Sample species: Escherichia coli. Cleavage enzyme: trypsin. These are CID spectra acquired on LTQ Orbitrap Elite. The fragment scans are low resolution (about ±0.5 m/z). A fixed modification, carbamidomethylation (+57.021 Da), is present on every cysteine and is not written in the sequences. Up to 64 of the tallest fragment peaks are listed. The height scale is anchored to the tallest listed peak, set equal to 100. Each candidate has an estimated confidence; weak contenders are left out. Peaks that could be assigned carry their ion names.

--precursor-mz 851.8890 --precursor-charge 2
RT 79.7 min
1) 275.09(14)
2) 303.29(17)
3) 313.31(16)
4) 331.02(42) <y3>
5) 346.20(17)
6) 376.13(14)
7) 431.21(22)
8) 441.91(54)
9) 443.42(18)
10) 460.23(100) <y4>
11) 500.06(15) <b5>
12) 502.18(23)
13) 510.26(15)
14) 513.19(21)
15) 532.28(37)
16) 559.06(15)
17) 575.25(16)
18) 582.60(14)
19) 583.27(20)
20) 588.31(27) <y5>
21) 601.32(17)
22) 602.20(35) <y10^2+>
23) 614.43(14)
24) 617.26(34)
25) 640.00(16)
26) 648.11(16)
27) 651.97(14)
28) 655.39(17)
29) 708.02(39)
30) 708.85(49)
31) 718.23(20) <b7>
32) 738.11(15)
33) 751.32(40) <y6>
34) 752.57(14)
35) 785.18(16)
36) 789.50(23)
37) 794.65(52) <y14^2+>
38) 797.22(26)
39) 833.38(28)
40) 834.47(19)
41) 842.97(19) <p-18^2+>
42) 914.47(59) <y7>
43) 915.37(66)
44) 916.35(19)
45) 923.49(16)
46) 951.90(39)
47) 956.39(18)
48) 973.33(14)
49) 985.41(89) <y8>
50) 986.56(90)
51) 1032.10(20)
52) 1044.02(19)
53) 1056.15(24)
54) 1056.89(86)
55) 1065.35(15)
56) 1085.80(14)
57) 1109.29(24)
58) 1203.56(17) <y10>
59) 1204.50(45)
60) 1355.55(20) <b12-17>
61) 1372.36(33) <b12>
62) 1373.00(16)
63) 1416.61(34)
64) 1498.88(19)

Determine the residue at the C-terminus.
Lysine, symbol K.

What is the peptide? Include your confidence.
1. DGDPDFAAYYKEPSK (secure)

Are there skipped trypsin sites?
1, namely after K11.

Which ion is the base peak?
m/z: 460.23 | Ion: y4 | Description: the last 4 residues (EPSK), charge 1+

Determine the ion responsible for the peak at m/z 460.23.
The annotation at m/z 460.23 is y4, which stands for the last 4 residues (EPSK), charge 1+.

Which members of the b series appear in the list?
b5, b7 and b12.